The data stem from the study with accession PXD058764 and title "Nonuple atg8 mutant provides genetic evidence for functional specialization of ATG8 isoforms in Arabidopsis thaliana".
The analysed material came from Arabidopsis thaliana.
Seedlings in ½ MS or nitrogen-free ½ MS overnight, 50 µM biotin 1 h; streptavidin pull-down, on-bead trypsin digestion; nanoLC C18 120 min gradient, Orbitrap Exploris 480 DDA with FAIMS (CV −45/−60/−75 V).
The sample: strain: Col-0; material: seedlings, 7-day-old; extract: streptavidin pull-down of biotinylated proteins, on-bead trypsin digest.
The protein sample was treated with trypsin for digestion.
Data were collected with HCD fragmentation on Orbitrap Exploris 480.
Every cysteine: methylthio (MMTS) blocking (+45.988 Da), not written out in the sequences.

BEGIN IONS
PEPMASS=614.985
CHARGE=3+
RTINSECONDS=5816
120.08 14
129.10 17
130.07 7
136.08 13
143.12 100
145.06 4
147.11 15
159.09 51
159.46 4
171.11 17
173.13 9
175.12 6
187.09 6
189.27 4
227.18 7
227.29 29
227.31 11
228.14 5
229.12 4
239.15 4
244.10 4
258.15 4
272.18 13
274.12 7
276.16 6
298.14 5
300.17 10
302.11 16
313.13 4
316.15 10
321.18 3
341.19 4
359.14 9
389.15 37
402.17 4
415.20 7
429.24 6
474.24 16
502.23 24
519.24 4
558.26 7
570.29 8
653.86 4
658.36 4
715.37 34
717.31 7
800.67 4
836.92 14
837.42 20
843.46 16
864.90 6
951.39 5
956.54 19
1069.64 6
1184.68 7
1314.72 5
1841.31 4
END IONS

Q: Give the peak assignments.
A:
ion	m/z
y1-H2O+	129.10
a2+	143.12
y1+	147.11
Imm-W	159.09
b2+	171.11
internal II	227.18
b3+	228.14
internal NE	244.10
y2-H2O+	258.15
internal DW-CO	274.12
y2+	276.16
internal DW	302.11
internal GDW	359.14
y4+	519.24
b12-H2O++	653.86
y6+	715.37
y14++	836.92
y14++ iso1	837.42
y7+	843.46
y8+	956.54
y9+	1069.64
y11+	1314.72

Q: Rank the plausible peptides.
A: GLGDWMNIIKPVNEEK - near certain, 99%

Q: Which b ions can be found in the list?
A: b2 and b3.